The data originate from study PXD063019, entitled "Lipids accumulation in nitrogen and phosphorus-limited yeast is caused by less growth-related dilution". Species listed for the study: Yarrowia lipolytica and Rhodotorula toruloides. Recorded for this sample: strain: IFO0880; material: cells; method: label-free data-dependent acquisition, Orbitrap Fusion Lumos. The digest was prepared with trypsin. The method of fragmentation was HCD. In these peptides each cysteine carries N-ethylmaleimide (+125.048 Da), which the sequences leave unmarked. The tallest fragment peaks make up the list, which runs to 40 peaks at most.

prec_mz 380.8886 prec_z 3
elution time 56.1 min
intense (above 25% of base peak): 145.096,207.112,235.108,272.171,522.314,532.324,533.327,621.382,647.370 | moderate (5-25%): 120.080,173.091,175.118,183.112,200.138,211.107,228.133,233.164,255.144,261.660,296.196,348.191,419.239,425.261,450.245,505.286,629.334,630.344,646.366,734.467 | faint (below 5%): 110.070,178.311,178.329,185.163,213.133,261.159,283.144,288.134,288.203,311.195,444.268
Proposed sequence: TASFLVPHLR - high
Mods: none
Molecular formula: C53H85N15O13
Calculated mass: 1139.6451 Da
Precursor error: -1.0 ppm
Intensity explained: 56%
Bonds covered: 7 of 9
Neutral mass: 1139.644 Da
Specificity: one end was not made by the enzyme
Order taken from the database: T1-A2, S3-F4
Peak identities: 175.118 is y1, 288.203 is y2, 425.261 is y3, 213.133 is y3++, 522.314 is y4, 261.660 is y4++, 621.382 is y5, 311.195 is y5++, 734.467 is y6, 173.091 is b2, 505.286 is y4-NH3, 145.096 is a2, 207.112 is internal-SF-CO, 233.164 is internal-FL-CO, 235.108 is internal-SF, 261.159 is internal-FL, 348.191 is internal-SFL, 110.070 is immonium H, 120.080 is immonium F